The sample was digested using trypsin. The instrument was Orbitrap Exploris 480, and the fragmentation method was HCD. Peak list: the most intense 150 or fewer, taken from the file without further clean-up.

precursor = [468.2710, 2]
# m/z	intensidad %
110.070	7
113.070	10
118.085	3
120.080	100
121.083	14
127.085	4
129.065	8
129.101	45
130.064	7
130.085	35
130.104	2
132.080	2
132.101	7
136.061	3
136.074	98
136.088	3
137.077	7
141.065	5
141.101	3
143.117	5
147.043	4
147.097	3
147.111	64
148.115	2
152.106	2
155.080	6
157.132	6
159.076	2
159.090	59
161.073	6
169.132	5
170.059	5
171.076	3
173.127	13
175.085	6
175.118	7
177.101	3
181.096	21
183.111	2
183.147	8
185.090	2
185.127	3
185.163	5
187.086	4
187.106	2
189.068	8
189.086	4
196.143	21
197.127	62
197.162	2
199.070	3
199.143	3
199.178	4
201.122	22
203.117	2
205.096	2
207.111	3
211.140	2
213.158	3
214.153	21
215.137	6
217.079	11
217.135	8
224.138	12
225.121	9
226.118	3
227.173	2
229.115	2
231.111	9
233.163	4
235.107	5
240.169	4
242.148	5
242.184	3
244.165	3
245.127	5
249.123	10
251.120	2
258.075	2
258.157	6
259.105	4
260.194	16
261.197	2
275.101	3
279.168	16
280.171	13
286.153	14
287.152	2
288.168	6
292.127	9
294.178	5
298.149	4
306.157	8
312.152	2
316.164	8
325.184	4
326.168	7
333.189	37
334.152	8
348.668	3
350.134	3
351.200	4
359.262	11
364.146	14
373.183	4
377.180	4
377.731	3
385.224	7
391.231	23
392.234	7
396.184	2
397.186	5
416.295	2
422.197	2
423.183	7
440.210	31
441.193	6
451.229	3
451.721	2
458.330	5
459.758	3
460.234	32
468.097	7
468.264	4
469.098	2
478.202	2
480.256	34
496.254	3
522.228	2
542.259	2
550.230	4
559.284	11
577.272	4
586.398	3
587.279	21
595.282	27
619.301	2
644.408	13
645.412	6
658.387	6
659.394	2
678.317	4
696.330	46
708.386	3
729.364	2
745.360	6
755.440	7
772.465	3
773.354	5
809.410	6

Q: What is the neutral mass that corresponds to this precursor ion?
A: (m/z − 1.00728) × 2 = 934.527 Da.

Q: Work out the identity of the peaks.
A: 129.101 y1-H2O, 130.085 y1-NH3, 130.104 y1-H2O+i, 136.074 immonium Y, 137.077 immonium Y+i, 147.111 y1, 148.115 y1+i, 159.090 immonium W, 242.184 y2-H2O, 260.194 y2, 261.197 y2+i, 275.101 b2-NH3, 292.127 b2, 359.262 y3, 458.330 y4, 459.758 p-NH3^2, 468.264 p^2, 478.202 b3, 577.272 b4, 644.408 y5, 645.412 y5+i, 755.440 y6-NH3, 772.465 y6

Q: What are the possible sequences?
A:
1. YQWVVLK (confidence 99%)

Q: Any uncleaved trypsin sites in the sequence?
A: Missed sites: 0.

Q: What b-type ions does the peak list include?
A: b2, b3 and b4.

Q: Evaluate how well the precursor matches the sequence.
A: From the calculated m/z, 468.2711, an error of -0.2 ppm follows.